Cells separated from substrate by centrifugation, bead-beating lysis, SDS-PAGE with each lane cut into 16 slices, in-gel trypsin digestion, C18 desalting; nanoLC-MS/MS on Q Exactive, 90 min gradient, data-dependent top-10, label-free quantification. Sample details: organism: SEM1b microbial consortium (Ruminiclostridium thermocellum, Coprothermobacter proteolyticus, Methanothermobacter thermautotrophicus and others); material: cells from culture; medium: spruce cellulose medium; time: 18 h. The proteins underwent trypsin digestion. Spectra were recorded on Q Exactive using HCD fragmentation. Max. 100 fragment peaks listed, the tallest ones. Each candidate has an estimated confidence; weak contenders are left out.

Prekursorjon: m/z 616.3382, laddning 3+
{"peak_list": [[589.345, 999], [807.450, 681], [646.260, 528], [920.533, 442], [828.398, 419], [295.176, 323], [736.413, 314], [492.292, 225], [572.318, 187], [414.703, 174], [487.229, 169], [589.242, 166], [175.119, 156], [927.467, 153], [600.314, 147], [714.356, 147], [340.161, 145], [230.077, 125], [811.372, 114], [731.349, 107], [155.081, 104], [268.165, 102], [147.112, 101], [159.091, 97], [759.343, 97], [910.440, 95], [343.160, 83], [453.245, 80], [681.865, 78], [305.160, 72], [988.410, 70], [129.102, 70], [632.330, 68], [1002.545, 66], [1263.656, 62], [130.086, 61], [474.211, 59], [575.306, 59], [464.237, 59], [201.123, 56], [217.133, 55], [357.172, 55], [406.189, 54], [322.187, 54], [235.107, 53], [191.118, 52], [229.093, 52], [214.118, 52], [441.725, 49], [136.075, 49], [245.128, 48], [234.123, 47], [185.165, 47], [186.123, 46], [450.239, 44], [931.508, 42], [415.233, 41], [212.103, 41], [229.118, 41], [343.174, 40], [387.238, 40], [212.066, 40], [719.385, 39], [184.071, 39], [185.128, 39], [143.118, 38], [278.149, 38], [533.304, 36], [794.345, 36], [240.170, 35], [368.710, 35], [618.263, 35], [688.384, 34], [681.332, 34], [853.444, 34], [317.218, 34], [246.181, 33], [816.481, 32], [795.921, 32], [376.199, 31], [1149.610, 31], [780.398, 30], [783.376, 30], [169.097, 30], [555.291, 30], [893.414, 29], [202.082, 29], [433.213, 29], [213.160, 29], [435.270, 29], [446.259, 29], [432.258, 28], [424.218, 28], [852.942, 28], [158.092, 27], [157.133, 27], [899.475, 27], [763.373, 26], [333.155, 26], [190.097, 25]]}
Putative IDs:
* FPNQINNVLAFPGIFR: near certain, 98%
Modifications: none | Calculated mass: 1845.9890 Da | Cleavages seen: 13 of 15 | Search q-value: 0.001 | Measured neutral mass: 1845.993 Da | Cleavage: one end was not made by the enzyme
Matched peaks:
175.119  y(1)+
322.187  y(2)+
435.270  y(3)+
492.292  y(4)+
589.345  y(5)+
295.176  y(5)++
736.413  y(6)+
368.710  y(6)++
807.450  y(7)+
920.533  y(8)+
245.128  b(2)+
487.229  b(4)+
600.314  b(5)+
714.356  b(6)+
828.398  b(7)+
927.467  b(8)+
158.092  y(1)-NH3+
305.160  y(2)-NH3+
572.318  y(5)-NH3+
719.385  y(6)-NH3+
811.372  b(7)-NH3+
910.440  b(8)-NH3+
217.133  a(2)+
899.475  a(8)+
155.081  internal PG
157.133  internal LA-CO
185.128  internal LA
185.165  internal VL-CO
186.123  internal NV-CO
212.103  internal PN
213.160  internal VL
214.118  internal NV
229.093  internal NN
268.165  internal PGI
340.161  internal PNQ
415.233  internal FPGI
453.245  internal PNQI
681.332  internal PNQINN